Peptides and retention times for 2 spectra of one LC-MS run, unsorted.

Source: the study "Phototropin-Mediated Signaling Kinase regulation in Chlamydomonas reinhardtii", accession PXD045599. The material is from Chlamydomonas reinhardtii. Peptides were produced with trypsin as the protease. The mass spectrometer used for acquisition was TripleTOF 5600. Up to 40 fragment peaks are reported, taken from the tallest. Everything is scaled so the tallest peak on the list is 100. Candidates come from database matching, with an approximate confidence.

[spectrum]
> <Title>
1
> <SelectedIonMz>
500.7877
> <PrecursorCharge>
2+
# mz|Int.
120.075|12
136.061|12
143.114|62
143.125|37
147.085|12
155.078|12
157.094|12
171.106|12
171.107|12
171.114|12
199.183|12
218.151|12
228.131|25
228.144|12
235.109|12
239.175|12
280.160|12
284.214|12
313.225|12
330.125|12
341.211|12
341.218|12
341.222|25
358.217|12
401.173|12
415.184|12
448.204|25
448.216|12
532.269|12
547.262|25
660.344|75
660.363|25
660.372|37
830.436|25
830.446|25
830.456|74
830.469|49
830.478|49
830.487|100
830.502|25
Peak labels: 171.114 (b2), 218.151 (y2), 228.131 (b3), 313.225 (a4), 341.218 (b4), 448.204 (y4), 547.262 (y5), 660.363 (y6), 830.456 (y8)
Ranked matches:
1) AVGLLVDDAK - high
RT (min): 58.5

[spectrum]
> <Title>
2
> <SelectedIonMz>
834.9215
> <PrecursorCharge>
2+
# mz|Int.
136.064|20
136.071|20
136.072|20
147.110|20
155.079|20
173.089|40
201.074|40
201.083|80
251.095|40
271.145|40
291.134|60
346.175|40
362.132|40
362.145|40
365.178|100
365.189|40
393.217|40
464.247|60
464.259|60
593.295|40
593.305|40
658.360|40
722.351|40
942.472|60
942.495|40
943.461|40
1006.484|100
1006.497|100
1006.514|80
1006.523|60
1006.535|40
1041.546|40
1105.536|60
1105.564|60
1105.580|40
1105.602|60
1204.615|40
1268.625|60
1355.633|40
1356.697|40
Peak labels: 147.110 (y1), 173.089 (a2), 393.217 (y3), 464.259 (y4), 593.295 (y5), 722.351 (y6), 942.495 (y9-CH4SO), 1006.484 (y9), 1105.564 (y10), 1204.615 (y11-CH4SO), 1268.625 (y11), 1355.633 (y12)
Ranked matches:
1) EALSYVGNIEEAM[+15.9949]VK - high
RT (min): 67.2